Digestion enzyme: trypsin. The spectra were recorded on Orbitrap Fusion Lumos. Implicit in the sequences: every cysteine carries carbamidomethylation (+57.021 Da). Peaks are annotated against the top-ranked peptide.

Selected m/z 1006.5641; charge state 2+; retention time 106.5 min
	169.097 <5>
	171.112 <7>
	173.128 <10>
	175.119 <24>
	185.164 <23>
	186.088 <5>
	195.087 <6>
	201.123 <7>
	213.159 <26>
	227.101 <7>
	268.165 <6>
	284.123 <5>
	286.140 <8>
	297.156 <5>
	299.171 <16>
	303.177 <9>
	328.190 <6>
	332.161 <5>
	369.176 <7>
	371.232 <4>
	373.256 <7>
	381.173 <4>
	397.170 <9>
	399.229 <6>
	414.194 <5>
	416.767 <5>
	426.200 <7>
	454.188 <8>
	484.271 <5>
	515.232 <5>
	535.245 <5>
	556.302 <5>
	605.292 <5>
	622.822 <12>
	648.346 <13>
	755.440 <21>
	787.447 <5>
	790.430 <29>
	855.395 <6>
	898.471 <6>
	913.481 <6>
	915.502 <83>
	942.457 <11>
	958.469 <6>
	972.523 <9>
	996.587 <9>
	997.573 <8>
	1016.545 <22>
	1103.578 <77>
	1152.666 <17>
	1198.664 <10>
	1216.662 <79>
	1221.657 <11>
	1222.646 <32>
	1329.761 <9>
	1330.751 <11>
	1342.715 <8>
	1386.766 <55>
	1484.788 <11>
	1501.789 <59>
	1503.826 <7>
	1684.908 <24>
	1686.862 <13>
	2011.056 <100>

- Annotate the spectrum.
  * 169.10 = internal PA
* 171.11 = internal IG
* 173.13 = internal LS-CO
* 175.12 = y1
* 185.16 = a2
* 186.09 = internal GQ
* 201.12 = internal LS
* 213.16 = b2
* 268.17 = internal PAV
* 286.14 = internal N(deam)GI
* 299.17 = internal IGQ
* 414.19 = internal IGQN(deam)
* 648.35 = y5
* 898.47 = y8-NH3
* 915.50 = y8
* 1016.55 = y9
* 1103.58 = y10
* 1198.66 = y11-H2O
* 1216.66 = y11
* 1329.76 = y12
* 1386.77 = y13
* 1484.79 = y14-NH3
* 1501.79 = y14
* 1686.86 = y16

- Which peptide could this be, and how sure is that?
  LVIGQN(deam)GILSTPAVSCLIR
Confidence in the match: confident

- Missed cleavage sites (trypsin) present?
  No.

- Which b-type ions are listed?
  b2.

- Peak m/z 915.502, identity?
  Ion y8 is the peak at m/z 915.502: the last 8 residues (PAVSCLIR), charge 1+.

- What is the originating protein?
  phosphoglucomutase (alpha-D-glucose-1,6-bisphosphate-dependent) (g.40276, A0A1B6GLN0, Cuerna arida), residues 85 to 103.